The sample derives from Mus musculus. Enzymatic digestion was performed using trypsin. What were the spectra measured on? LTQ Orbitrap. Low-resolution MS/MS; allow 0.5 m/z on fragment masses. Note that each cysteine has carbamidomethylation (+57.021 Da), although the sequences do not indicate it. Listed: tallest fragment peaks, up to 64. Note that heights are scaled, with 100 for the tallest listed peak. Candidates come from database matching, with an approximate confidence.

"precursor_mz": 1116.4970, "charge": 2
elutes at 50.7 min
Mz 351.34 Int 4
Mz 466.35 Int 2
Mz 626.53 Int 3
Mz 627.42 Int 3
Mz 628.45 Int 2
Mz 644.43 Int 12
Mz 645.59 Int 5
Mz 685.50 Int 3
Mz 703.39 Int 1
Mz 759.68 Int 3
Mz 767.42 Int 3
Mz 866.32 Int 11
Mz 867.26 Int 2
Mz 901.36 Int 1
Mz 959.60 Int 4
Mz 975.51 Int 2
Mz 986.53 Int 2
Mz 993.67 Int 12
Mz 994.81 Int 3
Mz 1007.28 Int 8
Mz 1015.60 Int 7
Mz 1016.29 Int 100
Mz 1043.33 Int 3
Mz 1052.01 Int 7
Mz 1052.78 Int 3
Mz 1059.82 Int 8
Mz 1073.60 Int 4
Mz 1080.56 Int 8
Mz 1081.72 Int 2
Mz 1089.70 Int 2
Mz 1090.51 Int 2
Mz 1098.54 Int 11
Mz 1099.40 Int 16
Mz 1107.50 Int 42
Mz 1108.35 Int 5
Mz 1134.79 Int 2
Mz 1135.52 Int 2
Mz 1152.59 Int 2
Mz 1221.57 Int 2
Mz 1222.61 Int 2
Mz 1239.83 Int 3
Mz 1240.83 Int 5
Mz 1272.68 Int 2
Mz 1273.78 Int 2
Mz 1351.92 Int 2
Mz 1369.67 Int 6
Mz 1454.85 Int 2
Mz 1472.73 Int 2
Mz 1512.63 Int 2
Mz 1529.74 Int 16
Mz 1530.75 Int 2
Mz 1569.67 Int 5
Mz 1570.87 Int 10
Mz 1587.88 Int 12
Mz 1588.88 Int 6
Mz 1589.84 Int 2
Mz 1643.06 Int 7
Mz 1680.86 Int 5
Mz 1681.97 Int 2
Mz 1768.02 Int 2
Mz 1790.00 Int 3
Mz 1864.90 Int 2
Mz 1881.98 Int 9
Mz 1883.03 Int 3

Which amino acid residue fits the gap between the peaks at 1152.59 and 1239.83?
Measured gap 87.24 versus residue mass 87.03: a match to serine (S).

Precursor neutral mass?
2230.979 Da; that is (m/z − 1.00728) times 2.

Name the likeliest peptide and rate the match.
NSPGSFICECSPESTLDPTK(+6)
Probability correct: 99%

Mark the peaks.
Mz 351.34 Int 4 y3
Mz 466.35 Int 2 y4
Mz 626.53 Int 3 none
Mz 627.42 Int 3 none
Mz 628.45 Int 2 none
Mz 644.43 Int 12 none
Mz 645.59 Int 5 none
Mz 685.50 Int 3 none
Mz 703.39 Int 1 none
Mz 759.68 Int 3 none
Mz 767.42 Int 3 y7
Mz 866.32 Int 11 none
Mz 867.26 Int 2 none
Mz 901.36 Int 1 none
Mz 959.60 Int 4 none
Mz 975.51 Int 2 none
Mz 986.53 Int 2 none
Mz 993.67 Int 12 y9
Mz 994.81 Int 3 y9 isotope
Mz 1007.28 Int 8 y18-18(2+)
Mz 1015.60 Int 7 none
Mz 1016.29 Int 100 y18(2+)
Mz 1043.33 Int 3 none
Mz 1052.01 Int 7 none
Mz 1052.78 Int 3 none
Mz 1059.82 Int 8 y19(2+)
Mz 1073.60 Int 4 none
Mz 1080.56 Int 8 y10
Mz 1081.72 Int 2 y10 isotope
Mz 1089.70 Int 2 none
Mz 1090.51 Int 2 none
Mz 1098.54 Int 11 none
Mz 1099.40 Int 16 none
Mz 1107.50 Int 42 prec-18(2+)
Mz 1108.35 Int 5 none
Mz 1134.79 Int 2 none
Mz 1135.52 Int 2 b10-17
Mz 1152.59 Int 2 b10
Mz 1221.57 Int 2 b11-18
Mz 1222.61 Int 2 none
Mz 1239.83 Int 3 b11
Mz 1240.83 Int 5 y11
Mz 1272.68 Int 2 none
Mz 1273.78 Int 2 none
Mz 1351.92 Int 2 none
Mz 1369.67 Int 6 y12
Mz 1454.85 Int 2 none
Mz 1472.73 Int 2 none
Mz 1512.63 Int 2 y13-17
Mz 1529.74 Int 16 y13
Mz 1530.75 Int 2 y13 isotope
Mz 1569.67 Int 5 none
Mz 1570.87 Int 10 none
Mz 1587.88 Int 12 none
Mz 1588.88 Int 6 none
Mz 1589.84 Int 2 none
Mz 1643.06 Int 7 y14
Mz 1680.86 Int 5 none
Mz 1681.97 Int 2 none
Mz 1768.02 Int 2 none
Mz 1790.00 Int 3 y15
Mz 1864.90 Int 2 b17-17
Mz 1881.98 Int 9 b17
Mz 1883.03 Int 3 b17 isotope

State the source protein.
Fibrillin-1 (Fbn1, Q61554), residues 825 to 844.

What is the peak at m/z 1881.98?
That's b17 at m/z 1881.98, in other words the first 17 residues (NSPGSFICECSPESTLD), charge 1+.

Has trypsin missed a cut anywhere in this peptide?
No.

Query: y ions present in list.
y3, y4, y7, y9, y10, y11, y12, y13, y14, y15, y18 and y19.